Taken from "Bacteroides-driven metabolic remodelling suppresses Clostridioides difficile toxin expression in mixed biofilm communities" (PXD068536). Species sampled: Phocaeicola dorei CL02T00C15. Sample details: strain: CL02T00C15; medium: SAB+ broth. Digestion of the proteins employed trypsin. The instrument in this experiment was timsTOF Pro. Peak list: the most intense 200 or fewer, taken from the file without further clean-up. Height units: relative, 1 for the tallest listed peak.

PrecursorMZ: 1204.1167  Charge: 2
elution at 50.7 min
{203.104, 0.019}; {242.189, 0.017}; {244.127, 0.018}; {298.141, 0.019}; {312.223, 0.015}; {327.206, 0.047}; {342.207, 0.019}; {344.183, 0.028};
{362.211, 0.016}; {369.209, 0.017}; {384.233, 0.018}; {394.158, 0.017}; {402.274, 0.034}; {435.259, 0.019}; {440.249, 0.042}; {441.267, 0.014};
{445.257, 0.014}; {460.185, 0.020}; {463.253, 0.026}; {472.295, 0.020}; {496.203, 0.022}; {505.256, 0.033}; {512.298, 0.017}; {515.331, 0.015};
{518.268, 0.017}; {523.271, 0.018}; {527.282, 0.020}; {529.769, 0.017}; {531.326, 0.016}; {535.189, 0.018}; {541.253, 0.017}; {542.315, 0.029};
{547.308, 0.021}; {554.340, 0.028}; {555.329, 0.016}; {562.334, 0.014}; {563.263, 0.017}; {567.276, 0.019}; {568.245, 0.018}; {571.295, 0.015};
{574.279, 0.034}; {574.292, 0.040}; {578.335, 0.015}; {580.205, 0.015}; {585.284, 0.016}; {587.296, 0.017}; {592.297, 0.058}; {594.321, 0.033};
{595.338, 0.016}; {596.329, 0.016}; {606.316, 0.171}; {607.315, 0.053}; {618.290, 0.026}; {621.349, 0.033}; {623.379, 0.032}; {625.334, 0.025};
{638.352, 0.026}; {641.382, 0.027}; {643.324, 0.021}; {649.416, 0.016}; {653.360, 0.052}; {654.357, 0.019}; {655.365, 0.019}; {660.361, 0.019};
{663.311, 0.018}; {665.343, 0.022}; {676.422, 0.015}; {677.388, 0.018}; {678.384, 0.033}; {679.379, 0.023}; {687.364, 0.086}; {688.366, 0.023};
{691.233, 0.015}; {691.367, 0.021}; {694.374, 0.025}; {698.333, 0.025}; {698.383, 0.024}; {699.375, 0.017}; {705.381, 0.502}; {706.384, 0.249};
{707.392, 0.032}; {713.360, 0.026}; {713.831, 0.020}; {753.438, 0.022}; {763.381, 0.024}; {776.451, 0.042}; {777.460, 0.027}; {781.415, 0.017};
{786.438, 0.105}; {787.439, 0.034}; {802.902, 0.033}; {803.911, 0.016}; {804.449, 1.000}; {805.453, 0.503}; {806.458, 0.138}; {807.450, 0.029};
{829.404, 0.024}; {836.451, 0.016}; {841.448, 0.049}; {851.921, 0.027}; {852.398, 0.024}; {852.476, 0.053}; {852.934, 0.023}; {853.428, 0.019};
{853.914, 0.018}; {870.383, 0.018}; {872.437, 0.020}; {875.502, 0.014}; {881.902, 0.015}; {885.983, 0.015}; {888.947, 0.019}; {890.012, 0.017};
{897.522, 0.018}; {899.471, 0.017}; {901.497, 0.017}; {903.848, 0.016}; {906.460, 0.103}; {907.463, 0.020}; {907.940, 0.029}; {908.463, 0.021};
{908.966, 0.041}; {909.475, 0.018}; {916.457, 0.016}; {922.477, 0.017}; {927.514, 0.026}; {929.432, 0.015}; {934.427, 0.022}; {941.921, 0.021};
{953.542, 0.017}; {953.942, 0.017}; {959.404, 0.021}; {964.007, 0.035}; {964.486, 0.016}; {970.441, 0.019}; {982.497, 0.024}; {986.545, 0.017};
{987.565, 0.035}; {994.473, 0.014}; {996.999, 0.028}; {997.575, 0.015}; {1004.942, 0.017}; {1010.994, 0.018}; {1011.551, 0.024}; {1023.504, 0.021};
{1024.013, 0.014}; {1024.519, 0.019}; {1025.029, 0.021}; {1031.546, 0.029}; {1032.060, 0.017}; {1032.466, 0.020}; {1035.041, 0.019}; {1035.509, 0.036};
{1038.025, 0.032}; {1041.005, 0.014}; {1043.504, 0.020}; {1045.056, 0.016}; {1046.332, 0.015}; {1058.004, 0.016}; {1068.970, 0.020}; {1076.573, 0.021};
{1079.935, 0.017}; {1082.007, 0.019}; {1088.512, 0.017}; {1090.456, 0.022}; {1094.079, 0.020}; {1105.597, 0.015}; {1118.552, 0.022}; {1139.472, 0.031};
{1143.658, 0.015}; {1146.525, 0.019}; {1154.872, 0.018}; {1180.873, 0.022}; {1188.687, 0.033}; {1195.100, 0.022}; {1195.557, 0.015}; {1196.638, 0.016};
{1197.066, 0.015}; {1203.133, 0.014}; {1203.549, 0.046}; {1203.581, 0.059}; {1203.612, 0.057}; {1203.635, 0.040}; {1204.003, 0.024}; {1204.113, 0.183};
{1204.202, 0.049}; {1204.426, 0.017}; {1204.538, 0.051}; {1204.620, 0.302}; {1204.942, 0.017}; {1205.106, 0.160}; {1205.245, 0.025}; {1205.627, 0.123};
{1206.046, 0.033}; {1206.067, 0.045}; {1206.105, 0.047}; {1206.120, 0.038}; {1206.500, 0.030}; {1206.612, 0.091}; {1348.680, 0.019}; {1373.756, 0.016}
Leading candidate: VVYTELVPEITQEPDYEAALK - 90%
PTMs: none
Molecular formula: C110H171N23O37
Calculated mass: 2406.2206 Da
Precursor mass error: -0.7 ppm
Intensity explained: 46%
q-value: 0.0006
Taxon: Phocaeicola dorei
Precursor neutral mass: 2406.219 Da
Residues the ladder does not order: V1-Y3, E9-Q12, P14-D15, Y16-E17, A18-K21
Peak annotations:
| m/z | ion |
|---|---|
| 804.449 | b7 |
| 805.453 | b7 M+1 |
| 705.381 | b6 |
| 706.384 | b6 M+1 |
| 1204.113 | parent++ |
| 806.458 | b7 M+2 |
| 786.438 | b7-H2O |
| 906.460 | y8 |
| 687.364 | b6-H2O |
| 592.297 | b5 |
| 776.451 | a7 |
| 908.966 | y16++ M+1 |
| 574.292 | b5-H2O |
| 1035.509 | y9 |
| 964.007 | y17-H2O++ |
| 402.274 | y4 |
| 787.439 | b7-H2O M+1 |
| 707.392 | b6 M+2 |
| 344.183 | int TEL |
| 777.460 | a7 M+1 |
| 851.921 | y15++ |
| 463.253 | b4 |
| 694.374 | y6 |
| 698.333 | int PEITQE |
| 688.366 | b6-H2O M+1 |
| 1195.100 | parent-H2O++ |
| 1023.504 | y18++ |
| 1025.029 | y18++ M+3 |
| 908.463 | y16++ |
| 907.463 | y8 M+1 |
| 1146.525 | y10-NH3 |
| 1024.519 | y18++ M+2 |
| 435.259 | a4 |
| 677.388 | a6 |
| 909.475 | y16++ M+2 |
| 394.158 | int YTE |
| 899.471 | y16-H2O++ |
| 901.497 | b8 |
| 964.486 | y17-NH3++ |
| 362.211 | b3 |
| 1024.013 | y18++ M+1 |